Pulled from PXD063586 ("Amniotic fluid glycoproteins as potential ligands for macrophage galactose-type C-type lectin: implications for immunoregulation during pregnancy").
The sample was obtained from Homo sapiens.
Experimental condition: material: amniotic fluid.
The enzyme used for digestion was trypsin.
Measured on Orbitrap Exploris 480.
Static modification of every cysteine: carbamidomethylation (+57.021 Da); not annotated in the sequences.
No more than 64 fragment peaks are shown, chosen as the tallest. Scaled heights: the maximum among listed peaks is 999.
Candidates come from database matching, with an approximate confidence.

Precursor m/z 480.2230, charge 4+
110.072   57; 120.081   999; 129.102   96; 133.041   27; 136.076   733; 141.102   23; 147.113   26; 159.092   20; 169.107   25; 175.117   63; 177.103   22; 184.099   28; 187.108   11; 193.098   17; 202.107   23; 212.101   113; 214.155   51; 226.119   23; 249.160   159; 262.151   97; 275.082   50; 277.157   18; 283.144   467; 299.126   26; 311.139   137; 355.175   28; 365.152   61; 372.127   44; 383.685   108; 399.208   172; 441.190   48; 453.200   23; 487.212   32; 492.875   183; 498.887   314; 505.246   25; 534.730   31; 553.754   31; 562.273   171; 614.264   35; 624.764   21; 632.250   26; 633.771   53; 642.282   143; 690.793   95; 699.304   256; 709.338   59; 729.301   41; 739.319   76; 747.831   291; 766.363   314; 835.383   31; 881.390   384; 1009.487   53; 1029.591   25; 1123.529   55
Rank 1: FYLPNCNKN(deam)GFYHSR
Estimated confidence: high
Not ruled out: none in contention
Modified residues: deamidation on N9; Share of listed intensity explained: 85%; Bond coverage: 13 of 14; Protein match: Insulin-like growth factor-binding protein 1 (IGFBP1, P08833); Residues: 201-215; Species: Homo sapiens; Measured neutral mass: 1916.863 Da; Order not fixed by the main ion series: F1-Y2
Fragment ions:
* 110.072 = immonium H
* 120.081 = immonium F
* 133.041 = immonium C(cam)
* 136.076 = immonium Y
* 175.117 = y1
* 212.101 = internal PN
* 249.160 = internal YL-CO
* 262.151 = y2
* 275.082 = internal NC
* 277.157 = internal YL
* 283.144 = a2
* 311.139 = b2
* 355.175 = y5^2
* 383.685 = y6^2
* 399.208 = y3
* 498.887 = y12^3
* 505.246 = y8^2
* 553.754 = y9-NH3^2
* 562.273 = y4
* 633.771 = y10-NH3^2
* 642.282 = y10^2
* 690.793 = y11-NH3^2
* 699.304 = y11^2
* 709.338 = y5
* 729.301 = internal PNCNKN(deam)
* 739.319 = y12-NH3^2
* 747.831 = y12^2
* 766.363 = y6
* 881.390 = y7
* 1009.487 = y8
* 1123.529 = y9